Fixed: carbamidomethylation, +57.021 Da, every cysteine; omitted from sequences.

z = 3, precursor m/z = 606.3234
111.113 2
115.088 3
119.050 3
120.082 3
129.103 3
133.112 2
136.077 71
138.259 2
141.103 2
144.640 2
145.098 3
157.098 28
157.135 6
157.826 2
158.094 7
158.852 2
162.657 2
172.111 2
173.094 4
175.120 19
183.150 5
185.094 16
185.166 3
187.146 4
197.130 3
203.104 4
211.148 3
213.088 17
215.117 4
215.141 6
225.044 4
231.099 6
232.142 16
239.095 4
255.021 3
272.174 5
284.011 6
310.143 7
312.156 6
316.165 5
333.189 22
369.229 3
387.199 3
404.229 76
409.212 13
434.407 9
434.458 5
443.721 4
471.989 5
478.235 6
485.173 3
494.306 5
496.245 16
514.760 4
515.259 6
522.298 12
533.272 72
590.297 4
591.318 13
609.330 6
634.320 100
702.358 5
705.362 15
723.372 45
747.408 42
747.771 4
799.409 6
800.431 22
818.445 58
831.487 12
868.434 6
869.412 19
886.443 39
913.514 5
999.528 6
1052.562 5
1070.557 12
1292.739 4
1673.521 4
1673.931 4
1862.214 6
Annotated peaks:
- 136.077: immonium Y
- 145.098: int. AT-28
- 157.098: a2
- 158.094: y1-17
- 173.094: int. AT
- 175.120: y1
- 185.094: b2
- 187.146: int. LT-28
- 197.130: int. LT-18
- 203.104: int. TE-28
- 213.088: int. PD
- 215.117: y2-17
- 215.141: int. LT
- 231.099: int. TE
- 232.142: y2
- 310.143: int. PPD
- 312.156: int. PDV
- 316.165: y3-17
- 333.189: y3
- 387.199: y4-17
- 404.229: y4
- 409.212: int. PPDV
- 478.235: b5-18
- 496.245: b5
- 515.259: y5-18
- 522.298: int. PPDVI
- 533.272: y5
- 591.318: b6-18
- 609.330: b6
- 634.320: y6
- 705.362: b7-18
- 723.372: b7
- 747.408: y7
- 800.431: y8-18
- 818.445: y8
- 868.434: b8-18
- 869.412: b8-17
- 886.443: b8
- 913.514: y9-18
- 999.528: b9
- 1070.557: b10
Top candidate: SPPDVINYLALTEATGR, probability 99%
Elemental formula: C80H129N21O27
Calculated monoisotopic mass: 1815.9367 Da
Share of listed intensity explained: 84%
Bond coverage: 13 of 16
Protein match: Pleckstrin homology domain-containing family S member 1 (PLEKHS1, Q5SXH7)
Protein positions: 326-342
Precursor neutral mass: 1815.948 Da

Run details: Sample species: Homo sapiens. Peptide fragmentation: HCD.